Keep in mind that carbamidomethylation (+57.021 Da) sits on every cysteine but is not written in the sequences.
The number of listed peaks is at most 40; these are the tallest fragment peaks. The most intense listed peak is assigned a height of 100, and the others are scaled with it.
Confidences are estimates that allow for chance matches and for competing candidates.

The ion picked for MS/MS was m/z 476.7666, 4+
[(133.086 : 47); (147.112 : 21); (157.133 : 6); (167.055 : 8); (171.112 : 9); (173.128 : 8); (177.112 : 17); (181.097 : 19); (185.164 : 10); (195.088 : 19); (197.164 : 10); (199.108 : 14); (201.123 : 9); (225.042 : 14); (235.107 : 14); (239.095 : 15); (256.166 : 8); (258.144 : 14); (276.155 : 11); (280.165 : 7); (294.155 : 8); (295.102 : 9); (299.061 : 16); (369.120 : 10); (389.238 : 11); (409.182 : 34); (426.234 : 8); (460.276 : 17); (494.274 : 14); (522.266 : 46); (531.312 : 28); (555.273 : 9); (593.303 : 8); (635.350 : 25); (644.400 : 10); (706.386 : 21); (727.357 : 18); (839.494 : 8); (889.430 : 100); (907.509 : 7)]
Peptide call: GHVDILAPTVQELAALEK, probability 0.99
Modifications: none
Chemical formula: C85H142N22O27
Explained intensity: 44%
Bond coverage: 12 of 17
Species: Rattus norvegicus
Residues the ladder does not order: G1-H2, P8-E12
Identified fragments:
[(133.086 : 47) ?; (147.112 : 21) y1; (157.133 : 6) ?; (167.055 : 8) ?; (171.112 : 9) ?; (173.128 : 8) ?; (177.112 : 17) ?; (181.097 : 19) ?; (185.164 : 10) ?; (195.088 : 19) b2; (197.164 : 10) ?; (199.108 : 14) ?; (201.123 : 9) ?; (225.042 : 14) ?; (235.107 : 14) ?; (239.095 : 15) ?; (256.166 : 8) int(LAA); (258.144 : 14) y2-H2O; (276.155 : 11) y2; (280.165 : 7) ?; (294.155 : 8) b3; (295.102 : 9) ?; (299.061 : 16) ?; (369.120 : 10) ?; (389.238 : 11) y3; (409.182 : 34) b4; (426.234 : 8) int(PTVQ); (460.276 : 17) y4; (494.274 : 14) a5; (522.266 : 46) b5; (531.312 : 28) y5; (555.273 : 9) int(PTVQE); (593.303 : 8) ?; (635.350 : 25) b6; (644.400 : 10) y6; (706.386 : 21) b7; (727.357 : 18) ?; (839.494 : 8) ?; (889.430 : 100) ?; (907.509 : 7) ?]

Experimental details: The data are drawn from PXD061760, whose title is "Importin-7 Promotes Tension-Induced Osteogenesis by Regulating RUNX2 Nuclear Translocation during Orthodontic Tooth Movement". The sample is from Rattus norvegicus. The sample: material: bone marrow mesenchymal stem cells (lysate); pull-down: IgG control; extract: immunoprecipitate. Cleaved with trypsin. Analysis was carried out on Q Exactive. Processing: isotope clusters collapsed and converted to charge 1; other peaks left as measured.